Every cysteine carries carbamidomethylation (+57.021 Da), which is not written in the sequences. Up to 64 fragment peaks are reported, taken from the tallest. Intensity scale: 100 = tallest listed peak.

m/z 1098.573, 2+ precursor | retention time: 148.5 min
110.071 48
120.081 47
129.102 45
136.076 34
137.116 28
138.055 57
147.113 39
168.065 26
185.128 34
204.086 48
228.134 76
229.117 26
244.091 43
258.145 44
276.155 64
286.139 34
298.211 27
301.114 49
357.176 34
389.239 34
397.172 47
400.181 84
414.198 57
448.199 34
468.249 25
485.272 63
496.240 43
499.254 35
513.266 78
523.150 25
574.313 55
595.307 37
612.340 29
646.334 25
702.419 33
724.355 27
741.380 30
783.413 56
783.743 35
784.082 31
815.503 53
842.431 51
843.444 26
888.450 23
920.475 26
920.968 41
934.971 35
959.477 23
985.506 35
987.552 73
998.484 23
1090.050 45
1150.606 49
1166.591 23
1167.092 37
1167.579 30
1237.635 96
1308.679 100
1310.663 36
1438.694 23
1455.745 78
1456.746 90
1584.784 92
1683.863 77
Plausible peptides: {"LNEGVVEFASYGDLKNAIEK": "firm, 99%"}
Modified residues: none
Formula: C98H154N24O33
Monoisotopic mass: 2195.1110 Da
Intensity explained: 73%
Protein match: Serine/arginine-rich splicing factor 5 (SRSF5, Q13243)
Precursor neutral mass: 2195.131 Da
Order not shown by the fragments: L1-N2, G12-D13, N16-A17
Peak assignments:
m/z 120.081: F immonium
m/z 129.102: y1-H2O
m/z 136.076: Y immonium
m/z 147.113: y1
m/z 185.128: internal AI
m/z 228.134: b2
m/z 229.117: internal VE
m/z 244.091: internal NE
m/z 258.145: y2-H2O
m/z 276.155: y2
m/z 286.139: internal EGV
m/z 301.114: internal NEG
m/z 357.176: b3
m/z 389.239: y3
m/z 397.172: b4-NH3
m/z 400.181: internal NEGV
m/z 414.198: b4
m/z 485.272: a5
m/z 496.240: b5-NH3
m/z 513.266: b5
m/z 574.313: y5
m/z 595.307: b6-NH3
m/z 612.340: b6
m/z 646.334: y12-NH3++
m/z 702.419: y6
m/z 724.355: b7-NH3
m/z 741.380: b7
m/z 815.503: y7
m/z 842.431: y15++
m/z 888.450: b8
m/z 920.475: y17++
m/z 959.477: b9
m/z 987.552: y9
m/z 1090.050: p-NH3++
m/z 1150.606: y10
m/z 1237.635: y11
m/z 1308.679: y12
m/z 1455.745: y13
m/z 1456.746: y13 iso1
m/z 1584.784: y14
m/z 1683.863: y15

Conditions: The sample analysed here came from Homo sapiens. Experimental condition: material: prostate tissue (FFPE radical prostatectomy); extract: whole cell protein extract, SAX fractionated; method: Super-SILAC spike-in reference, Q Exactive. Protease used: trypsin. Ion dissociation was performed by HCD.